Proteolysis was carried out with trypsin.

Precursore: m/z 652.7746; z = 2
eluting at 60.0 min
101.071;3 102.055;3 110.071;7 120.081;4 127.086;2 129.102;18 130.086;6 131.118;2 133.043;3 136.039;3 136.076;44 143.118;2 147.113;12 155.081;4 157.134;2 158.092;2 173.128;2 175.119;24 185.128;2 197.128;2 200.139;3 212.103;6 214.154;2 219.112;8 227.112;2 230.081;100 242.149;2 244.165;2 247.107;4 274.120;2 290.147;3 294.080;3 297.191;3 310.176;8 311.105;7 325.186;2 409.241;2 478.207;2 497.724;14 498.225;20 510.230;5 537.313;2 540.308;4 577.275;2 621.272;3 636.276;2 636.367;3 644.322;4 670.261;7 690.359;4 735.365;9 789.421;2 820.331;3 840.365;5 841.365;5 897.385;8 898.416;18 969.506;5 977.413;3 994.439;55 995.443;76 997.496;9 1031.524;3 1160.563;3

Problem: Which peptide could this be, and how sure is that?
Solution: YM(ox)PGGLC(cam)GYDR
Assignment confidence: near certain

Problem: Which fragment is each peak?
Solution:
imm. C(cam): 133.043
imm. Y: 136.076
y1-NH3: 158.092
y1: 175.119
PGG internal: 212.103
b2-CH4SO: 247.107
y2: 290.147
b2: 311.105
PGGL internal: 325.186
y9++: 497.724
y4: 510.230
y5: 670.261
y7: 840.365
y7 isotope: 841.365
y8: 897.385
y9-NH3: 977.413
y9: 994.439